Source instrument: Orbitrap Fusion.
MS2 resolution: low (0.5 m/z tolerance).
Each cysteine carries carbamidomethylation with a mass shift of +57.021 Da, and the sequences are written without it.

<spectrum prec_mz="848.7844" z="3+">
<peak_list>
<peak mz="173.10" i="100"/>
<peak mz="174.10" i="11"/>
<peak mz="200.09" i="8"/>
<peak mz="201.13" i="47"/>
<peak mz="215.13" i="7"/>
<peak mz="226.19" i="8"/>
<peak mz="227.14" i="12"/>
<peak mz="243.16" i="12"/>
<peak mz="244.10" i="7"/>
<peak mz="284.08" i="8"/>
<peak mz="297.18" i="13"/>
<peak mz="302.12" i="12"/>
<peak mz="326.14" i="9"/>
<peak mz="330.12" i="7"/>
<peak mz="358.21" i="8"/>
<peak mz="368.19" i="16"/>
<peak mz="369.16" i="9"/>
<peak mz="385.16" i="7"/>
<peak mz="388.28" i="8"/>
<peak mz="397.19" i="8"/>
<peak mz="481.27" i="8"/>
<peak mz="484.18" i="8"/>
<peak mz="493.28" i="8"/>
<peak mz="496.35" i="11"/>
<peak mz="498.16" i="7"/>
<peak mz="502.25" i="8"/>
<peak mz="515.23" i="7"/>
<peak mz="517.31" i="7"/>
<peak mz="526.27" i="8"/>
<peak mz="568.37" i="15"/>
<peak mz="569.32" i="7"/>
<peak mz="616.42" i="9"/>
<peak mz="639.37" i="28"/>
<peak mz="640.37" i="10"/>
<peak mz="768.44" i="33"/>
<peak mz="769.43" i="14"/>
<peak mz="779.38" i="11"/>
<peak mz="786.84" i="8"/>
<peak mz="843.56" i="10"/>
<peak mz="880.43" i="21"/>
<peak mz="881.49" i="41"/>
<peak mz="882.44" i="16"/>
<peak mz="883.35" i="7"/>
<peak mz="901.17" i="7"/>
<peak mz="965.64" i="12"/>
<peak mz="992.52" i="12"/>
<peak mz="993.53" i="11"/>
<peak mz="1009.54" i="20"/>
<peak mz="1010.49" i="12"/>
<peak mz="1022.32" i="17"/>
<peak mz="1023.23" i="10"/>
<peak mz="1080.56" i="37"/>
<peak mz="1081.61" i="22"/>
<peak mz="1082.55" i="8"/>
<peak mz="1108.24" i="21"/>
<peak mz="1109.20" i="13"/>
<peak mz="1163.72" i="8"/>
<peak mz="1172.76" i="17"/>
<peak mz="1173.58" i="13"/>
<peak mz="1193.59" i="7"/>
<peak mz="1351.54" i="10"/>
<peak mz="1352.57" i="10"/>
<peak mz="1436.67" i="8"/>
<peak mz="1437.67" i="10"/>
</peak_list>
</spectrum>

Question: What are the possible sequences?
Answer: SLEGDLEDLK(+8.01)DQIAQLEASLAAAK(+8.01) [99%]

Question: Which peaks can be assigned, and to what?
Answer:
173.10	a2
201.13	b2
226.19	y2
297.18	y3
302.12	a3
330.12	b3
368.19	y4
385.16	y8++
481.27	y5
484.18	b5-H2O
502.25	b5
568.37	y6
569.32	y6 isotope
639.37	y7
640.37	y7 isotope
768.44	y8
769.43	y8 isotope
786.84	y15++
843.56	y16++
880.43	b16-NH3++ or b16-H2O++
881.49	y9
882.44	y9 isotope
901.17	y17++
965.64	y18++
992.52	y10-NH3
1009.54	y10
1010.49	y10 isotope
1022.32	y19++
1080.56	y11
1081.61	y11 isotope
1108.24	y21++
1163.72	y22-H2O++
1172.76	y22++
1193.59	y12
1351.54	b12
1352.57	b12 isotope
1436.67	y14

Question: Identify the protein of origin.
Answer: Lamin-B1 (LMNB1, P20700), residues 158 to 181.

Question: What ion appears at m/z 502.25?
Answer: The peak at m/z 502.25 is b5: the first 5 residues (SLEGD), charge 1+.

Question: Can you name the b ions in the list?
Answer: b2, b3, b5 and b12.